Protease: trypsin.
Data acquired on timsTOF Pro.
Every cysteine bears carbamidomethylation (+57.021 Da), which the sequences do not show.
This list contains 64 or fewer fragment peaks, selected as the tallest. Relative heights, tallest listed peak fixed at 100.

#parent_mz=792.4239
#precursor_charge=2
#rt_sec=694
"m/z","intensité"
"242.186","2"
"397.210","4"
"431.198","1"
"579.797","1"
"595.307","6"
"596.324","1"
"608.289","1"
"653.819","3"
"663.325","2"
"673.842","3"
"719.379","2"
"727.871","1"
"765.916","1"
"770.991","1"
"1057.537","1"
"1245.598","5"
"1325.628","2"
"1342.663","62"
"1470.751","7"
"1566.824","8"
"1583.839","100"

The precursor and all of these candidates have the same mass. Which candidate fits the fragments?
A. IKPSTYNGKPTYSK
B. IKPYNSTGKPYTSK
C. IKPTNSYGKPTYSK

Candidate A, IKPSTYNGKPTYSK. Ion types: b and y; matched: 9 for A, 6 for B and 7 for C.

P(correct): 0.99
Annotation: {"1583.839": "prec", "1342.663": "y12", "1470.751": "y13", "595.307": "y5", "1245.598": "y11", "397.210": "y3", "242.186": "b2", "719.379": "b13++", "663.325": "y12-NH3++", "1325.628": "y12-NH3", "579.797": "y10++", "1057.537": "y9"}